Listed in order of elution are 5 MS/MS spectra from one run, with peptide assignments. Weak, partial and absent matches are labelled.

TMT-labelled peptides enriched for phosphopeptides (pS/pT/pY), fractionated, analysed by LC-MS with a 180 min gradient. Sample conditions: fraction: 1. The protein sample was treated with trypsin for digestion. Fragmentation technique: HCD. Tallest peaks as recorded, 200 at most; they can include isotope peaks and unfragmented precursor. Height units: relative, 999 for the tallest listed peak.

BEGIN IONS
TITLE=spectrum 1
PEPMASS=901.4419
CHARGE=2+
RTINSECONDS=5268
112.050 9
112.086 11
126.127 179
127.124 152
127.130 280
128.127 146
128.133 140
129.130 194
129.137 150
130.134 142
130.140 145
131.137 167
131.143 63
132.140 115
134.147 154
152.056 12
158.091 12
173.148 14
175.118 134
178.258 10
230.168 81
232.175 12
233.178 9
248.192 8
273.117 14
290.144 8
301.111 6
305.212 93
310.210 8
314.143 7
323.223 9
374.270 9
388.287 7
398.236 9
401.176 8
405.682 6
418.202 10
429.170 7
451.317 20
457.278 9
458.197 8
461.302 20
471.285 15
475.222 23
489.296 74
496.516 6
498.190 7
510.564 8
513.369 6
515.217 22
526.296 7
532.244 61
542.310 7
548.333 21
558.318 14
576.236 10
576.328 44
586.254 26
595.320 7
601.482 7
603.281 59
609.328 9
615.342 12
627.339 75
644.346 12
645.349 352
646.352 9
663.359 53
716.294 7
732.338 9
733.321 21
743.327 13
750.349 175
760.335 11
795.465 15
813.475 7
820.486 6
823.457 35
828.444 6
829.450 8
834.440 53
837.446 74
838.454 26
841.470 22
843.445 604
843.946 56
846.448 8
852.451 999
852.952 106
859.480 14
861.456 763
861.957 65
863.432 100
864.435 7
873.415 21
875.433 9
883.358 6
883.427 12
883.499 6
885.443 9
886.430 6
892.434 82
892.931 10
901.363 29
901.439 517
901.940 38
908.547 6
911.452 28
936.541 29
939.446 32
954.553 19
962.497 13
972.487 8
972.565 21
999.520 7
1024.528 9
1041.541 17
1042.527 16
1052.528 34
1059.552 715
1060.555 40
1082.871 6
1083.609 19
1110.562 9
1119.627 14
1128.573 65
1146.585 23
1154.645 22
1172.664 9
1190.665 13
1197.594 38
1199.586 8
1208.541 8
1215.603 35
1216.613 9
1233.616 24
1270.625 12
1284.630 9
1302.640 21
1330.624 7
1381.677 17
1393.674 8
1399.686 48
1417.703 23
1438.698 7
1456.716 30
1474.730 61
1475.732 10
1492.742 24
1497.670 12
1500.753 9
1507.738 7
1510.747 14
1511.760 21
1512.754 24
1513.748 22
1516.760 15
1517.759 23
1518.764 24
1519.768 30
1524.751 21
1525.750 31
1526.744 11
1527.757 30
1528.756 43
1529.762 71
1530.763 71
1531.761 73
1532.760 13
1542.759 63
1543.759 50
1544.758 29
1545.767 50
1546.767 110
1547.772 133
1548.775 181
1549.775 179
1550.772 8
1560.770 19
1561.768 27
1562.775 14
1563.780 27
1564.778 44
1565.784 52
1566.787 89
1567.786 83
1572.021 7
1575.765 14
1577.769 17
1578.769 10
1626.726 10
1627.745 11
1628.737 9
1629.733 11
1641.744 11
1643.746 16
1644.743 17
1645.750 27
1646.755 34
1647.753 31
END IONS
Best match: (+304.21)-PSSS(+79.97)PVIFAGGQDR, fairly high
Interpreted peaks:
immonium R-17: 112.086
tag reporter: 126.127
tag reporter: 127.124
tag reporter: 127.130
tag reporter: 128.127
tag reporter: 128.133
tag reporter: 129.130
tag reporter: 129.137
tag reporter: 130.134
tag reporter: 130.140
tag reporter: 131.137
tag reporter: 131.143
tag reporter: 132.140
tag reporter: 134.147
y1-17: 158.091
y1: 175.118
y2-17: 273.117
y2: 290.144
internal GQD: 301.111
whole tag: 305.212
internal PVI: 310.210
internal AGGQ: 314.143
a1: 374.270
y3-17: 401.176
y3: 418.202
internal PVIF: 457.278
y4-17: 458.197
a2: 461.302
b2-18: 471.285
y4: 475.222
b2: 489.296
y5-17: 515.217
y5: 532.244
a3: 548.333
b3-18: 558.318
b3: 576.328
y6-17: 586.254
y6: 603.281
b4-98: 645.349
b4-98 13C: 646.352
y7-18: 732.338
y7-17: 733.321
b4: 743.327
y7: 750.349
b6-98: 841.470
precursor-98(2+): 852.451
precursor-98(2+) 13C: 852.952
y8: 863.432
y8 13C: 864.435
precursor-18(2+): 892.434
precursor-18(2+) 13C: 892.931
precursor(2+): 901.439
precursor(2+) 13C: 901.940
a6: 911.452
b6: 939.446
b7-98: 954.553
y9: 962.497
a7: 1024.528
y10-18: 1041.541
y10-17: 1042.527
b7: 1052.528
y10: 1059.552
y10 13C: 1060.555
y11-98: 1128.573
b9-98: 1172.664
b8: 1199.586
y11-18: 1208.541
y12-98: 1215.603
y12-98 13C: 1216.613
b9: 1270.625
y13-98: 1302.640
b13: 1627.745
b13 13C: 1628.737
b13 13C2: 1629.733

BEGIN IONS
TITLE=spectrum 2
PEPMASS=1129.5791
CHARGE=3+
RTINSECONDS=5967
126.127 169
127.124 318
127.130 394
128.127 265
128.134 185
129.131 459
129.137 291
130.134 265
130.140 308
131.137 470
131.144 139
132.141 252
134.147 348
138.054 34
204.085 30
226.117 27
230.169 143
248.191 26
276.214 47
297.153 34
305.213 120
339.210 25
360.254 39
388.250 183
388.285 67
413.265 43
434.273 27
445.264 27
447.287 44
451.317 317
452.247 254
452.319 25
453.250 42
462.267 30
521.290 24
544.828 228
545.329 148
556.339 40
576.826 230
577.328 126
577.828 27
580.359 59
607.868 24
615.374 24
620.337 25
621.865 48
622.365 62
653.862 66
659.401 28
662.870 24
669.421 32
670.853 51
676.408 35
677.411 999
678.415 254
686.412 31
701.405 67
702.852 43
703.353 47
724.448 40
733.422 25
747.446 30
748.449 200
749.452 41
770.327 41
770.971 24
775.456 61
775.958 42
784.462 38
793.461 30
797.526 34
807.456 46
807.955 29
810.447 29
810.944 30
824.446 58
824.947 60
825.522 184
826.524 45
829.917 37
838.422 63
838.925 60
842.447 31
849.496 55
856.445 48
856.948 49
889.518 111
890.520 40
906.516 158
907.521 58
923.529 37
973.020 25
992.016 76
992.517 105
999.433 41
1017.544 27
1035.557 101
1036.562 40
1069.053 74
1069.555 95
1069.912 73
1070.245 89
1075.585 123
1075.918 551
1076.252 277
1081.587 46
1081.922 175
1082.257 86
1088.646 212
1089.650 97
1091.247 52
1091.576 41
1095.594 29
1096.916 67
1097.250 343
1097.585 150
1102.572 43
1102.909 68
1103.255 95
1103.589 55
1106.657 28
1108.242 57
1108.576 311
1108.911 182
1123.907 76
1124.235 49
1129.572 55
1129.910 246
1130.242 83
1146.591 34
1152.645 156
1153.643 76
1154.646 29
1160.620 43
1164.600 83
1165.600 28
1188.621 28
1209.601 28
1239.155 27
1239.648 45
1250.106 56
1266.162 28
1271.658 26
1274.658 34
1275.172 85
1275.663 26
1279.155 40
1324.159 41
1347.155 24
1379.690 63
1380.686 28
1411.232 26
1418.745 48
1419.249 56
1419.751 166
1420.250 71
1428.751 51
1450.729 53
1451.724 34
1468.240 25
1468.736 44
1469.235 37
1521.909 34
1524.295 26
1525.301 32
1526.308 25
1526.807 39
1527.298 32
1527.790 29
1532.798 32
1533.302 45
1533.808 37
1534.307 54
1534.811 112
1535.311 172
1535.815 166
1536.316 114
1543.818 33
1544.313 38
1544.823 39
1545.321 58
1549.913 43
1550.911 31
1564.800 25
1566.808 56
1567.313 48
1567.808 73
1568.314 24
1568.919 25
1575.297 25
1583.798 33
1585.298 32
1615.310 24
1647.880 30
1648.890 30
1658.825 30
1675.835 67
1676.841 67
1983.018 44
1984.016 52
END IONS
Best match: (+304.21)-M(+15.99)PALRPPS(+79.97)PGPPLPQASQEEGTAPEK(+304.21), high
Interpreted peaks:
tag reporter: 126.127
tag reporter: 127.124
tag reporter: 127.130
tag reporter: 128.127
tag reporter: 128.134
tag reporter: 129.131
tag reporter: 129.137
tag reporter: 130.134
tag reporter: 130.140
tag reporter: 131.137
tag reporter: 131.144
tag reporter: 132.141
tag reporter: 134.147
internal PQ: 226.117
internal PQA: 297.153
whole tag: 305.213
y3(2+): 339.210
b5(2+): 445.264
y1: 451.317
b1: 452.247
y1 13C: 452.319
b1 13C: 453.250
internal PGPPL: 462.267
b3-64: 556.339
b8-98(2+): 576.826
b8-98(2+) 13C: 577.328
b8-98(2+) 13C2: 577.828
y2: 580.359
b3: 620.337
b10-98(2+): 653.862
y3-18: 659.401
b4-64: 669.421
y3: 677.411
y3 13C: 678.415
b10(2+): 702.852
b10(2+) 13C: 703.353
b4: 733.422
y4: 748.449
y4 13C: 749.452
b13-98(2+): 807.456
b13-98(2+) 13C: 807.955
b5-64: 825.522
b5-64 13C: 826.524
y13(2+): 838.422
y13(2+) 13C: 838.925
y5: 849.496
b13(2+): 856.445
b13(2+) 13C: 856.948
b5: 889.518
b5 13C: 890.520
y6: 906.516
y6 13C: 907.521
y16(2+): 992.016
y16(2+) 13C: 992.517
y7-18: 1017.544
y7: 1035.557
y7 13C: 1036.562
y18(2+): 1069.053
y18(2+) 13C: 1069.555
precursor-98(3+): 1096.916
precursor-64(3+): 1108.242
precursor-17(3+): 1123.907
precursor-17(3+) 13C: 1124.235
precursor(3+): 1129.572
y8-18: 1146.591
b8-98: 1152.645
b8-98 13C: 1153.643
b8-98 13C2: 1154.646
y8: 1164.600
y8 13C: 1165.600
y9-18: 1274.658
y9-18 13C: 1275.663
b23-17(2+): 1347.155
y10: 1379.690
y10 13C: 1380.686
y11: 1450.729
y11 13C: 1451.724
y25(2+): 1468.240
y25(2+) 13C: 1468.736
y25(2+) 13C2: 1469.235
b12-64: 1534.811
b12-64 13C: 1535.815
b13-64: 1647.880
b13-64 13C: 1648.890
y13: 1675.835
y13 13C: 1676.841
y16: 1983.018
y16 13C: 1984.016

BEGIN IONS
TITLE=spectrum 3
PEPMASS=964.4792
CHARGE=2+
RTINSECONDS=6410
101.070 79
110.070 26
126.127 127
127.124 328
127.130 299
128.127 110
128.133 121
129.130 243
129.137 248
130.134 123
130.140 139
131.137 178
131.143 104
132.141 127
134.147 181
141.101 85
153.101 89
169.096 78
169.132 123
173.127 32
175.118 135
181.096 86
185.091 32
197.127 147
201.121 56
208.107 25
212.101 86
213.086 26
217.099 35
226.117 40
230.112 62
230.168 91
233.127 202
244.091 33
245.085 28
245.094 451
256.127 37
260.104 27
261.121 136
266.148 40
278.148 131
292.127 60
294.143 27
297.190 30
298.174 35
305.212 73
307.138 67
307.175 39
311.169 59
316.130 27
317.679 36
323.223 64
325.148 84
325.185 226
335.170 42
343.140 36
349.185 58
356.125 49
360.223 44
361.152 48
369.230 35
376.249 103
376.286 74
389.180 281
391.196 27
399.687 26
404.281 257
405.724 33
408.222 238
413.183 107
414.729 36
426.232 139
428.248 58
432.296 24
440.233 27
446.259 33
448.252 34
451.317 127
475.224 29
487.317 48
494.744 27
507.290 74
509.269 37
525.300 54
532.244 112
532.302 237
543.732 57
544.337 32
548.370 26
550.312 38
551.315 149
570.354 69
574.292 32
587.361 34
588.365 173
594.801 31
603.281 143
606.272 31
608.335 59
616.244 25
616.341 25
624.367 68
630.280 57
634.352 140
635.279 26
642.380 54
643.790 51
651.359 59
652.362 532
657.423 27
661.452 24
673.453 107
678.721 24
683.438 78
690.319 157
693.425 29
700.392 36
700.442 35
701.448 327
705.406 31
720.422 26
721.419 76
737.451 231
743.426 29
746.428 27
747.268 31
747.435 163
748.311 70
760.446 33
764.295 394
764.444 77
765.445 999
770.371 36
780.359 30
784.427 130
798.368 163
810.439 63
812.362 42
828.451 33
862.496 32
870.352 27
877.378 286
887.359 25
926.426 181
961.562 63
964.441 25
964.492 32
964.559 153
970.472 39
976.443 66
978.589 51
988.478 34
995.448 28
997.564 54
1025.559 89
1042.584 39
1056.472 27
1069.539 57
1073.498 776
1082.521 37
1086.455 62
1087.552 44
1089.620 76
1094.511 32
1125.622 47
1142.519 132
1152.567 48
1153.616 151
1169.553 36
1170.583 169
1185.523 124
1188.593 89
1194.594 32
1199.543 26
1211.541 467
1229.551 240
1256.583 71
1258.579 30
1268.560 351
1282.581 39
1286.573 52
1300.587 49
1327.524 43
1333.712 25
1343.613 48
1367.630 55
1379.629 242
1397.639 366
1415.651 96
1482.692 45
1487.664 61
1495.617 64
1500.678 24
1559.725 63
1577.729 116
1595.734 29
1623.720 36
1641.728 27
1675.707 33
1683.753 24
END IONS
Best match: (+304.21)-ASS(+79.97)PAQC(+57.02)VTPVQTVV, medium / (+304.21)-AS(+79.97)SPAQC(+57.02)VTPVQTVV, very low
The fragments leave the site open.
Interpreted peaks (top candidate):
immonium Q: 101.070
tag reporter: 126.127
tag reporter: 127.124
tag reporter: 127.130
tag reporter: 128.127
tag reporter: 128.133
tag reporter: 129.130
tag reporter: 129.137
tag reporter: 130.134
tag reporter: 130.140
tag reporter: 131.137
tag reporter: 131.143
tag reporter: 132.141
tag reporter: 134.147
whole tag: 305.212
b1: 376.249
y4-18: 428.248
y4: 446.259
b3-98: 532.302
y6-18: 624.367
b3: 630.280
y6: 642.380
b5-98: 700.392
y7: 743.426
a5: 770.371
b5-18: 780.359
b5: 798.368
b6-98: 828.451
b6: 926.426
b7-98: 988.478
b7: 1086.455
b8-98: 1087.552
b8: 1185.523
b9-98: 1188.593
a9: 1258.579
b9-18: 1268.560
b9: 1286.573
b11: 1482.692

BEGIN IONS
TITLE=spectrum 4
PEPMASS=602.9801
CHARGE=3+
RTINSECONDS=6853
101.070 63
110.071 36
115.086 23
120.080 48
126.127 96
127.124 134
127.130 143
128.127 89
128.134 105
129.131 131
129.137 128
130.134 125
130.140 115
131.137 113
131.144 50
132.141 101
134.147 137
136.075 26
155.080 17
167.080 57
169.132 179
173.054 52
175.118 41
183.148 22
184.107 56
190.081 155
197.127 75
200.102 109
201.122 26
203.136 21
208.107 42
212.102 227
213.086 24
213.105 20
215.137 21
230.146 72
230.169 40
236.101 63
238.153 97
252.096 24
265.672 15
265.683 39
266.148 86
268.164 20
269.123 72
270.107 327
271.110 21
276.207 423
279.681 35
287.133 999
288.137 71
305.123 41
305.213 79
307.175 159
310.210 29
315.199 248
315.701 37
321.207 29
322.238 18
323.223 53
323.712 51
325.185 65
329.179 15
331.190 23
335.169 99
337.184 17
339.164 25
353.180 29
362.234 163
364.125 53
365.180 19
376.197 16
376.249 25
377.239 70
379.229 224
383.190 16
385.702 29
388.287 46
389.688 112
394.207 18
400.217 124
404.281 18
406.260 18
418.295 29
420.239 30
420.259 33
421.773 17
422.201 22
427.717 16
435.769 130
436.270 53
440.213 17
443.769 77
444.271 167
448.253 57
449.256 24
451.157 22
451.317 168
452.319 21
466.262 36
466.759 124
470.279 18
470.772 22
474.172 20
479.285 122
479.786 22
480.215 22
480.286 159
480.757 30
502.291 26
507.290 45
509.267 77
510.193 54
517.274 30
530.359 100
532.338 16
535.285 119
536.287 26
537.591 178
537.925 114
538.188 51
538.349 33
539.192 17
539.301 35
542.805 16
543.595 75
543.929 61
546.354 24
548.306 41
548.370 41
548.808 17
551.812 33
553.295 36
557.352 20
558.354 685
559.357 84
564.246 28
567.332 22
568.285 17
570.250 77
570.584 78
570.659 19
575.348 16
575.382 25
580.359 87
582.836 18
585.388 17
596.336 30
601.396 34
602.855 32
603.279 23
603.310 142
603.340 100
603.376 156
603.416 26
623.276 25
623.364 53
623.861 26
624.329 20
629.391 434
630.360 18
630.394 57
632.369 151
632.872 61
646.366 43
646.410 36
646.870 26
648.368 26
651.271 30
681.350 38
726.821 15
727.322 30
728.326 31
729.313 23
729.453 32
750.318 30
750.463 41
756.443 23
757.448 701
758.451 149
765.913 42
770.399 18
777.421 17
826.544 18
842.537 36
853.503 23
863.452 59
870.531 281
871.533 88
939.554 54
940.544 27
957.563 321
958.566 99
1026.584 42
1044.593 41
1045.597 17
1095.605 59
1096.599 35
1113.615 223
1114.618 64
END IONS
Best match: (+304.21)-GPVAQLSSS(+79.97)PVLPNG, high
Interpreted peaks:
immonium Q: 101.070
tag reporter: 126.127
tag reporter: 127.124
tag reporter: 127.130
tag reporter: 128.127
tag reporter: 128.134
tag reporter: 129.131
tag reporter: 129.137
tag reporter: 130.134
tag reporter: 130.140
tag reporter: 131.137
tag reporter: 131.144
tag reporter: 132.141
tag reporter: 134.147
internal PV-28: 169.132
y2-17: 173.054
internal PN-28: 184.107
y2: 190.081
internal PV: 197.127
internal AQ: 200.102
internal LS: 201.122
internal PN: 212.102
internal PN 13C: 213.105
internal PVA: 268.164
y3-18: 269.123
y3-17: 270.107
y3-17 13C: 271.110
y3: 287.133
y3 13C: 288.137
whole tag: 305.213
internal PVL: 310.210
internal LPN: 325.185
internal QLS: 329.179
b1: 362.234
internal S(+79.97)PV: 364.125
y4-17: 383.190
y4: 400.217
internal SS(+79.97)PV: 451.157
a3: 530.359
b3: 558.354
b3 13C: 559.357
y6: 596.336
a4: 601.396
b4: 629.391
b4 13C: 630.394
a5: 729.453
b5: 757.448
b5 13C: 758.451
a6: 842.537
b6-17: 853.503
b6: 870.531
b6 13C: 871.533
b7-18: 939.554
b7-17: 940.544
b7: 957.563
b7 13C: 958.566
b8-18: 1026.584
b8: 1044.593
b8 13C: 1045.597
b9-98: 1113.615
b9-98 13C: 1114.618

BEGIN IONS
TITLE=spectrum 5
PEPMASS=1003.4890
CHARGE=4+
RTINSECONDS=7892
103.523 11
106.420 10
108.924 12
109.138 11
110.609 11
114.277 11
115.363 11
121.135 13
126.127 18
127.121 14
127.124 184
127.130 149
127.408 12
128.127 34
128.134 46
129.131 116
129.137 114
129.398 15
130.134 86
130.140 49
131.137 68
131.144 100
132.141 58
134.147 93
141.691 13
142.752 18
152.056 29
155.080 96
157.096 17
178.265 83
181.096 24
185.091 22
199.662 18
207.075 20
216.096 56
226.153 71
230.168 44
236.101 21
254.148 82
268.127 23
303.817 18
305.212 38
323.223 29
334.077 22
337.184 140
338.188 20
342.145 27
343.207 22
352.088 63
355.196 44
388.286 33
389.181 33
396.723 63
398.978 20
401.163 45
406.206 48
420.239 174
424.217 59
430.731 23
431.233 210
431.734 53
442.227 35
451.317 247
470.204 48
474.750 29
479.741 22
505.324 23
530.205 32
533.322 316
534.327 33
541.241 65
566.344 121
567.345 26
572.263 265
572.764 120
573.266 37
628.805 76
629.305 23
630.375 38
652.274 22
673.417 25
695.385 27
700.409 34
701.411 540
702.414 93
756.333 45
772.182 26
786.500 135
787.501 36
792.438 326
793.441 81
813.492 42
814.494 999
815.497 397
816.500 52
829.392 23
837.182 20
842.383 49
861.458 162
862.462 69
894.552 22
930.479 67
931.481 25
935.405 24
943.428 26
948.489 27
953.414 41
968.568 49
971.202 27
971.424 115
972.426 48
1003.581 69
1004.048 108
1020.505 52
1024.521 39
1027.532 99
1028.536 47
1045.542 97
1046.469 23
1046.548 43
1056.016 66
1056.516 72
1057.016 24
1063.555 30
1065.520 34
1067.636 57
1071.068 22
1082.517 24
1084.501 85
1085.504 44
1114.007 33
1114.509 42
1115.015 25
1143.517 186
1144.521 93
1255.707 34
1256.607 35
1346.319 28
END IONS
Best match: (+304.21)-DLPAIPGVTSPTSDEPPM(+15.99)QASQSQLPSS(+79.97)PEDK(+304.21), high
Interpreted peaks:
tag reporter: 126.127
tag reporter: 127.121
tag reporter: 127.124
tag reporter: 127.130
tag reporter: 128.127
tag reporter: 128.134
tag reporter: 129.131
tag reporter: 129.137
tag reporter: 130.134
tag reporter: 130.140
tag reporter: 131.137
tag reporter: 131.144
tag reporter: 132.141
tag reporter: 134.147
internal PG: 155.080
internal GV: 157.096
internal SP: 185.091
internal SQ: 216.096
internal PGV: 254.148
whole tag: 305.212
internal PSS(+79.97)-18: 334.077
internal PPM(+15.99): 342.145
internal PSS(+79.97): 352.088
internal PGVT: 355.196
y4(2+): 396.723
internal PTSD: 401.163
b1: 420.239
y5-98(2+): 431.233
y5-98(2+) 13C: 431.734
internal PGVTS: 442.227
y1: 451.317
internal PPM(+15.99)Q: 470.204
y6-98(2+): 474.750
a2: 505.324
internal PTSDE: 530.205
b2: 533.322
b2 13C: 534.327
internal PPM(+15.99)QA: 541.241
y2: 566.344
y2 13C: 567.345
y7(2+): 572.263
y7(2+) 13C: 572.764
y7(2+) 13C2: 573.266
y8(2+): 628.805
y8(2+) 13C: 629.305
b3: 630.375
a4: 673.417
y3: 695.385
b4: 701.411
b4 13C: 702.414
a5: 786.500
a5 13C: 787.501
y4: 792.438
y4 13C: 793.441
b5: 814.494
b5 13C: 815.497
b5 13C2: 816.500
y5-98: 861.458
y5-98 13C: 862.462
y6-98: 948.489
b7: 968.568
y7-98: 1045.542
y6: 1046.469
y7-98 13C: 1046.548
b8: 1067.636
y17(2+): 1114.007
y17(2+) 13C: 1114.509
y17(2+) 13C2: 1115.015
y7: 1143.517
y7 13C: 1144.521
b10: 1255.707
y8: 1256.607